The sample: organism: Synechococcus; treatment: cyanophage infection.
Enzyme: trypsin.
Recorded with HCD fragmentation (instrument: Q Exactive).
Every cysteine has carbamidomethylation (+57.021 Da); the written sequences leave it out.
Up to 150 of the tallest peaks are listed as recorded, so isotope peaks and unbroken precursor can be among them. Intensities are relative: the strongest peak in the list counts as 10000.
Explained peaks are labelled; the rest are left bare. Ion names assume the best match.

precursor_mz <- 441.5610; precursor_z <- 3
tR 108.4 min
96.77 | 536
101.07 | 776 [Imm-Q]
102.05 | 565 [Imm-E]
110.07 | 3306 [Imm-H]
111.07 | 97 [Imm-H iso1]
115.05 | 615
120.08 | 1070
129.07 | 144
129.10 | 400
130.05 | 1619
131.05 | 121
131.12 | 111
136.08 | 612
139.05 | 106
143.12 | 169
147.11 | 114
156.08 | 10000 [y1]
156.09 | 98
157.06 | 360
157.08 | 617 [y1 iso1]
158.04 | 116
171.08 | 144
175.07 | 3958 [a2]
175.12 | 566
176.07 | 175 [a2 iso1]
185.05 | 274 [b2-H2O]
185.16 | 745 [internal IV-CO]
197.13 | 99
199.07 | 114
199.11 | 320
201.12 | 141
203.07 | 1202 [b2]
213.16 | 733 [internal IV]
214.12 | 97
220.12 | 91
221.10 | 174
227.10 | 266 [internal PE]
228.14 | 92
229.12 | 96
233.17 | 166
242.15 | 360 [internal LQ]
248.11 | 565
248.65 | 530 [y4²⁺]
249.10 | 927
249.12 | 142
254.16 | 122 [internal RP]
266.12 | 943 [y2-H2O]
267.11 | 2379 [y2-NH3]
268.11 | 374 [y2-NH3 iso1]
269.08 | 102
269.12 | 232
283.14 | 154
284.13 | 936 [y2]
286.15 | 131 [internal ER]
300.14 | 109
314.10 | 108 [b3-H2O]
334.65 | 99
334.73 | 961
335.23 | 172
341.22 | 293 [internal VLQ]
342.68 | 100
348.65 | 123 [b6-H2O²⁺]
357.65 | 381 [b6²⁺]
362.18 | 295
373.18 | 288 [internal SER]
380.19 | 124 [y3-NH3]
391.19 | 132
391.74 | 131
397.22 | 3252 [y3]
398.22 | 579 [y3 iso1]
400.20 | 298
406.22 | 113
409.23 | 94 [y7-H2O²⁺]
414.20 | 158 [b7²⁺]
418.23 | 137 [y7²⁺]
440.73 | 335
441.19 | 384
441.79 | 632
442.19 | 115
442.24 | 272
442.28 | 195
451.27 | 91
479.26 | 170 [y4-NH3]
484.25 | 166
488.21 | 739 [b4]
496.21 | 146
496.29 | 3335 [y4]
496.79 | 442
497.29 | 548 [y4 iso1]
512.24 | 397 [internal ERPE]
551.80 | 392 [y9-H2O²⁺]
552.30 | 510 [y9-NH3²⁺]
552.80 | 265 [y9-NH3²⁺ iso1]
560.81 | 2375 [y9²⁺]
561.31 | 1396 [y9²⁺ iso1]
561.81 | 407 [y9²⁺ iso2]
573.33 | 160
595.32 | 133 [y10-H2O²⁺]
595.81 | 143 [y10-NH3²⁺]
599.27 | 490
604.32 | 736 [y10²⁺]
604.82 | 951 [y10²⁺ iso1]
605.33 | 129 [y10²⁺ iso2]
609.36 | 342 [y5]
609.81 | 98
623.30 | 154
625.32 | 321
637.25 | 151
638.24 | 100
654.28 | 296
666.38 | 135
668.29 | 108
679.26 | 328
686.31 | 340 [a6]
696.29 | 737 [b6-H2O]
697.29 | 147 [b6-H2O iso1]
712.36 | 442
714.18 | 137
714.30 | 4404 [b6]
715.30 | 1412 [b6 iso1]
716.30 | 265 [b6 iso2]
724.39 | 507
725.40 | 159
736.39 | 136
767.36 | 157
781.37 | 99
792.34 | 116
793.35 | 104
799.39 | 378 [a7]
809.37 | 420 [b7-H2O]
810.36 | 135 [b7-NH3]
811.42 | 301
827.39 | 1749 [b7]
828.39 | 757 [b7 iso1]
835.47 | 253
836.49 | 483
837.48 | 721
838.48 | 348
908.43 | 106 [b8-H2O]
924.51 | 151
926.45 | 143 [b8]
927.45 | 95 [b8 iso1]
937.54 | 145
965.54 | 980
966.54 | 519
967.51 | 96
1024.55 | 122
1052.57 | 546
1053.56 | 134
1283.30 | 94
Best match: DSERPEIVLQH, 99%
Elemental formula: C56H91N17O20; Monoisotopic mass: 1321.6626 Da; Bond coverage: 8 of 10; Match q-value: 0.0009; Precursor neutral mass: 1321.661 Da; Termini: one end was not made by the enzyme; Residues the ladder does not order: E3-R4, P5-E6